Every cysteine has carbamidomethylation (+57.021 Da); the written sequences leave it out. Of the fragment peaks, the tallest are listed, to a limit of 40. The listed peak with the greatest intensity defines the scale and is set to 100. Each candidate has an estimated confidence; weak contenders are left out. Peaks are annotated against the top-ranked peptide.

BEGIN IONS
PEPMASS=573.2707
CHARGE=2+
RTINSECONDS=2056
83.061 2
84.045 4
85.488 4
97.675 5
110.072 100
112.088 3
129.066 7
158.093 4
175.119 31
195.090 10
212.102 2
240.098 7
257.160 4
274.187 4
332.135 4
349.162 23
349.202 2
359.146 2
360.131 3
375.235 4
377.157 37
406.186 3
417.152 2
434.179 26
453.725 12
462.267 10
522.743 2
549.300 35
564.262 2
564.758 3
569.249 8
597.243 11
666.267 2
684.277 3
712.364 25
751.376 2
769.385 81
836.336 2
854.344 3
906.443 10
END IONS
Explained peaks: 175.12: y1, 274.19: y2, 375.24: y3, 462.27: y4, 549.30: y5, 712.36: y6, 769.39: y7, 906.44: y8, 453.73: y8^2+, 240.10: b2, 377.16: b3, 434.18: b4, 597.24: b5, 684.28: b6, 158.09: y1-NH3, 257.16: y2-NH3, 751.38: y7-H2O, 359.15: b3-H2O, 360.13: b3-NH3, 417.15: b4-NH3, 666.27: b6-H2O, 854.34: b8-H2O, 84.05: a1, 212.10: a2, 349.16: a3, 406.19: a4, 569.25: a5, 564.26: parent-H2O^2+, 564.76: parent-NH3^2+, 195.09: int(HG), 110.07: Imm-H, 112.09: Imm-R-NH3
Call: (-17.03)-QQHGYSSTVR [0.99]
Modified residues: cyclisation to pyroglutamate on the N-terminus; Elemental formula: C48H72N16O17; Theoretical neutral mass: 1144.5261 Da; Mass error: +0.6 ppm; Explained intensity: 95%; Cleavages seen: 8 of 9; Source protein: Uncharacterized protein (LtaPh_0503500, A0A640K7X8); Species: Leishmania tarentolae; Neutral mass: 1144.527 Da

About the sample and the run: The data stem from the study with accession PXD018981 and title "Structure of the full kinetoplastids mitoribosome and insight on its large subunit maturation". Species listed for the study: Leishmania tarentolae and Trypanosoma cruzi cruzi. Digestion of the proteins employed trypsin. Fragment spectra were generated by HCD and measured on Q Exactive.